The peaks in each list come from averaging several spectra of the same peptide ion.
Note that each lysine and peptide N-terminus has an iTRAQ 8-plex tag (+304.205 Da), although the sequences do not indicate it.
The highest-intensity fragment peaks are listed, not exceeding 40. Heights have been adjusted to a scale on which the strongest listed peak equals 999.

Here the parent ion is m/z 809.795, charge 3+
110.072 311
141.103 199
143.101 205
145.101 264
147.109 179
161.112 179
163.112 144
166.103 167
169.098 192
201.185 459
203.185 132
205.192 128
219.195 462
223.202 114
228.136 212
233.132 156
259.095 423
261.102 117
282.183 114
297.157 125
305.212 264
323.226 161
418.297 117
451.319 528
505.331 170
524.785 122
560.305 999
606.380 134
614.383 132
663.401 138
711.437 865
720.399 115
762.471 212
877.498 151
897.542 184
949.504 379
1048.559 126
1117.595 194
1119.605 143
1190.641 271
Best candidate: SITGVDGNAALNISVPYK [0.99]
Modifications: only the fixed ones
Chemical formula: C94[13C]14H179N27[15N]2O33
Matched intensity: 34%
Order not fixed by the main ion series: S1-I2, G7-N8, L11-I13, S14-V15
Ion assignments:
  711.44 y3
  451.32 y1
  1190.64 b10
  305.21 whole tag
  762.47 b5
  897.54 y5
  505.33 b2
  877.50 b6
  1119.61 b9
  663.40 b4
  606.38 b3
  614.38 y2
  1048.56 b8

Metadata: The sample material stems from Escherichia coli. For these spectra the fragmentation method was HCD.